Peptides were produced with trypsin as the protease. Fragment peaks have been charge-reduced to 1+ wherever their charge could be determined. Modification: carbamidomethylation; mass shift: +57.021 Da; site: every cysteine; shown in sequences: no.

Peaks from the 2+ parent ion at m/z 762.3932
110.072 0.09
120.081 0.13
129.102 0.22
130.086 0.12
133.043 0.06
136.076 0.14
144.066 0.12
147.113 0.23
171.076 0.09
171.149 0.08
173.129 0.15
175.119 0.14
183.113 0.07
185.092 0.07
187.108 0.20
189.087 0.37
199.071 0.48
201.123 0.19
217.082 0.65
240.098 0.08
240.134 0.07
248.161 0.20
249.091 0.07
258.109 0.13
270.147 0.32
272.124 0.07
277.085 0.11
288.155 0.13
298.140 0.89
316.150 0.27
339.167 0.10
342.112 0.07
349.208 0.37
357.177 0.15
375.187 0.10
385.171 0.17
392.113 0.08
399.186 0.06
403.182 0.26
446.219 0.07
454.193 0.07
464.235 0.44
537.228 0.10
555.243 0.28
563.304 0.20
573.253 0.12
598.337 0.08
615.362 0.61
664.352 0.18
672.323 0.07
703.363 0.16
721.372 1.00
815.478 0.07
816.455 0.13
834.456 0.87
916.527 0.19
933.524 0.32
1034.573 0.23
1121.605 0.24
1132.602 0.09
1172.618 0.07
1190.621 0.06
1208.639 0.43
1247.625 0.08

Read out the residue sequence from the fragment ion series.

The neutral mass of the precursor (m/z 762.3932, 2+) is 1522.772 Da.

With water plus a proton (19.018) as the starting point, the y ladder from the C-terminus reads:
y1 147.113: +128.095 = K
y2 248.161: +101.048 = T
y3 349.208: +101.047 = T
y4 464.235: +115.027 = D
y5 563.304: +99.069 = V
y6 664.352: +101.048 = T
y7 721.372: +57.020 = G
y8 834.456: +113.084 = L/I
y9 933.524: +99.068 = V
y10 1034.573: +101.049 = T
y11 1121.605: +87.032 = S
y12 1208.639: +87.034 = S
From the last y ion to the intact peptide (MH+): 315.14 = possibly E + W (order not shown)

b series, N-terminal residue first, counted from a proton (1.007):
b2 217.082: +216.075 = possibly D + T, or E + S (order not shown)
b3 316.150: +99.068 = V
b4 403.182: +87.032 = S

The steps fix [216.075 Da]VSSTVLGTVDTTK, where a mass stands for residues that they leave open. Mass does not tell L from I, so L stands for either.

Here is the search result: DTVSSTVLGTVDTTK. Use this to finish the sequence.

216.075 = DT (calculated 216.075)
Whole peptide: calculated 1522.773 Da, measured 1522.772.

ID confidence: near certain
Identified fragments:
m/z 129.102: y1-H2O
m/z 130.086: y1-NH3
m/z 147.113: y1
m/z 173.129: int TV-CO
m/z 183.113: int TV-H2O
m/z 187.108: int VS
m/z 189.087: a2
m/z 199.071: b2-H2O
m/z 201.123: int TV
m/z 217.082: b2
m/z 248.161: y2
m/z 288.155: a3
m/z 298.140: b3-H2O
m/z 316.150: b3
m/z 349.208: y3
m/z 375.187: a4
m/z 385.171: b4-H2O
m/z 403.182: b4
m/z 464.235: y4
m/z 563.304: y5
m/z 573.253: b6-H2O
m/z 664.352: y6
m/z 672.323: b7-H2O
m/z 703.363: y7-H2O
m/z 721.372: y7
m/z 834.456: y8
m/z 933.524: y9
m/z 1034.573: y10
m/z 1121.605: y11
m/z 1190.621: y12-H2O
m/z 1208.639: y12